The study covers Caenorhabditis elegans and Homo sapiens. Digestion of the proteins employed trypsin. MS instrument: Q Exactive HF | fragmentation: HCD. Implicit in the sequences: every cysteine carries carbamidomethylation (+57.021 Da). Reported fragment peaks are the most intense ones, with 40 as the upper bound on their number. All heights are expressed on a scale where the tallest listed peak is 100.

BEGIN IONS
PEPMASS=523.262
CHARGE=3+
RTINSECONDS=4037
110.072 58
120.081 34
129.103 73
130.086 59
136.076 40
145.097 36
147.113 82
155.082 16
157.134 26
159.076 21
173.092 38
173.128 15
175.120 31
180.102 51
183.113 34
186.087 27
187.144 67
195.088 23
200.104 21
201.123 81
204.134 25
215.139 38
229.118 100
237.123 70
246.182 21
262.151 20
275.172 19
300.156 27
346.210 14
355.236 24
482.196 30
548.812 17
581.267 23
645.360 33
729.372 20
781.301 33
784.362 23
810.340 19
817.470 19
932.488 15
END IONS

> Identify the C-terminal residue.
Lysine, K.

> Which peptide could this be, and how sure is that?
1. GHTDAVNDIAIDAAGK (prob. 99%)

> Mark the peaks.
[(110.072, "imm(H)"), (129.103, "y1-H2O"), (130.086, "y1-NH3"), (147.113, "y1"), (195.088, "b2"), (200.104, "internal-AAG"), (204.134, "y2"), (275.172, "y3"), (300.156, "internal-DIA"), (346.210, "y4"), (482.196, "b5"), (581.267, "b6"), (645.360, "y7"), (810.340, "b8")]